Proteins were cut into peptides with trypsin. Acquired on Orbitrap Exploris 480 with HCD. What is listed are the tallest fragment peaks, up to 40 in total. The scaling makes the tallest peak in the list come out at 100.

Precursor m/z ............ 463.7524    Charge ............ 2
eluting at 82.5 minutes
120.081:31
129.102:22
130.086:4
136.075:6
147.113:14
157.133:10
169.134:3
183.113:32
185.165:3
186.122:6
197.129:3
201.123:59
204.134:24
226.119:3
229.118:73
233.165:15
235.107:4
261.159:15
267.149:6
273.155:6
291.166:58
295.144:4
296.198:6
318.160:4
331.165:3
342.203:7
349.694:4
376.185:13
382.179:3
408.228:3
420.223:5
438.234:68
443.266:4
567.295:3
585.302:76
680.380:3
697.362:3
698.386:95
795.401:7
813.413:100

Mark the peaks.
120.081 -> F immonium, 129.102 -> y1-H2O, 130.086 -> y1-NH3, 147.113 -> y1, 186.122 -> y2-H2O, 201.123 -> a2, 204.134 -> y2, 229.118 -> b2, 233.165 -> int LF-CO, 235.107 -> int FS, 261.159 -> int LF, 267.149 -> int FF-CO, 273.155 -> y3-H2O, 291.166 -> y3, 295.144 -> int FF, 342.203 -> b3, 349.694 -> y6 2+, 376.185 -> int DLF, 408.228 -> int LFF, 420.223 -> y4-H2O, 438.234 -> y4, 567.295 -> y5-H2O, 585.302 -> y5, 680.380 -> y6-H2O, 698.386 -> y6, 795.401 -> y7-H2O, 813.413 -> y7

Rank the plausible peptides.
LDLFFSGK (near certain)

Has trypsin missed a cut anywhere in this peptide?
Missed sites: 0.

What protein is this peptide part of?
transketolase (DWZ32_19470, A0AB37M8F4, Bacteroides intestinalis), residues 329 to 336 (other genes whose proteins hold it: 11).

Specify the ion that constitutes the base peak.
The signal at m/z 813.413 corresponds to y7, namely the last 7 residues (DLFFSGK), charge 1+.

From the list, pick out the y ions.
y1, y2, y3, y4, y5, y6 and y7.